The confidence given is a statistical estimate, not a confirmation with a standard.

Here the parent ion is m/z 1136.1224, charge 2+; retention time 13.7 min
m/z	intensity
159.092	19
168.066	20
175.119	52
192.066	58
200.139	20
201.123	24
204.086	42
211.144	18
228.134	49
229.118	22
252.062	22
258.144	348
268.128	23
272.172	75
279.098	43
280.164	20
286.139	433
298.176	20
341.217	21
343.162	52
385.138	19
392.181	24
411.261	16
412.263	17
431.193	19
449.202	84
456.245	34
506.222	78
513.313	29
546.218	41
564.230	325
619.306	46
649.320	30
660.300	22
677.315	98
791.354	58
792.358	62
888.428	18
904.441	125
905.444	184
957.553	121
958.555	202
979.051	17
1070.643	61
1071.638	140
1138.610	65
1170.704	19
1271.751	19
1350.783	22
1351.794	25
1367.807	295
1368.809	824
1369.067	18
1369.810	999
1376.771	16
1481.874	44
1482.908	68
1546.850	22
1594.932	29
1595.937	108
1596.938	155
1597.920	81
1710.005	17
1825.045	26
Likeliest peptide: (+57.02)-DLYDINIPTVLPSFIQLPR, fair
Measured neutral mass: 2270.230 Da
Annotation:
159.092	19	?
168.066	20	?
175.119	52	y1
192.066	58	?
200.139	20	?
201.123	24	?
204.086	42	?
211.144	18	?
228.134	49	?
229.118	22	?
252.062	22	?
258.144	348	a2
268.128	23	b2-H2O
272.172	75	y2
279.098	43	?
280.164	20	int(PTV-H2O)
286.139	433	b2
298.176	20	int(PTV)
341.217	21	int(INI)
343.162	52	int(DIN)
385.138	19	?
392.181	24	int(LYD)
411.261	16	int(IPTV)
412.263	17	?
431.193	19	b3-H2O
449.202	84	b3
456.245	34	int(DINI)
506.222	78	int(YDIN)
513.313	29	y4
546.218	41	b4-H2O
564.230	325	b4
619.306	46	?
649.320	30	a5
660.300	22	?
677.315	98	b5
791.354	58	b6
792.358	62	?
888.428	18	?
904.441	125	b7
905.444	184	?
957.553	121	y8
958.555	202	?
979.051	17	?
1070.643	61	y9
1071.638	140	?
1138.610	65	?
1170.704	19	?
1271.751	19	?
1350.783	22	y12-NH3
1351.794	25	y12-NH3 13C
1367.807	295	y12
1368.809	824	?
1369.067	18	?
1369.810	999	?
1376.771	16	?
1481.874	44	?
1482.908	68	?
1546.850	22	?
1594.932	29	y14
1595.937	108	?
1596.938	155	?
1597.920	81	?
1710.005	17	?
1825.045	26	?

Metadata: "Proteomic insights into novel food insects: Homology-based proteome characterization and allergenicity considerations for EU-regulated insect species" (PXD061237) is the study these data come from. Sample details: material: dried whole insect powder. Proteolysis: trypsin. Which instrument? Q Exactive HF.